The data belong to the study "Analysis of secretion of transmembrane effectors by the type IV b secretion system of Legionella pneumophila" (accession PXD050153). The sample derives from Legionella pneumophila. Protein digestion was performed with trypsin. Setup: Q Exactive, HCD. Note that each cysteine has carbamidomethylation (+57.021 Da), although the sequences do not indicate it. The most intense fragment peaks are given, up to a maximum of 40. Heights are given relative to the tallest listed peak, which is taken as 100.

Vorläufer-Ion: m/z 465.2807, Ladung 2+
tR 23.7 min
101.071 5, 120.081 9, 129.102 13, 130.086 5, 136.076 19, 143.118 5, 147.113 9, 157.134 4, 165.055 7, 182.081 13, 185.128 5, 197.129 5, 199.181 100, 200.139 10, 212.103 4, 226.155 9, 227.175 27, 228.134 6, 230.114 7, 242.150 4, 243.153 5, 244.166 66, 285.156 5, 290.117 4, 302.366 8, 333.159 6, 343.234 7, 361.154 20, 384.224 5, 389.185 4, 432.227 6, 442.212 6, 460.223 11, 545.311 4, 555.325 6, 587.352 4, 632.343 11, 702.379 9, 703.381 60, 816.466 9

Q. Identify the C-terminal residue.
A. It is lysine (K).

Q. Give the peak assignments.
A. 147.113 y1, 244.166 y2, 343.234 y3, 545.311 y5, 632.343 y6, 703.381 y7, 816.466 y8, 227.175 b2, 129.102 y1-18, 130.086 y1-17, 226.155 y2-18, 199.181 a2, 157.134 int. IA-28, 185.128 int. IA, 197.129 int. VP, 212.103 int. ASA-18, 230.114 int. ASA, 290.117 int. SAM, 361.154 int. ASAM, 389.185 int. SAMV

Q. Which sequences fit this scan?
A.
1. IIASAMVPK: 99%

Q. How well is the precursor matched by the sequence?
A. Referenced to the computed m/z of 465.2781, the error is +5.7 ppm.

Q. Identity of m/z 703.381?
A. At m/z 703.381: y7, corresponding to the last 7 residues (ASAMVPK), charge 1+.

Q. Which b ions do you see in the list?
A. b2.

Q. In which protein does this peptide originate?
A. Uncharacterized protein (NCTC12000_00009, A0A378K8R5), residues 335 to 343; the same sequence is also encoded elsewhere (other genes: 2).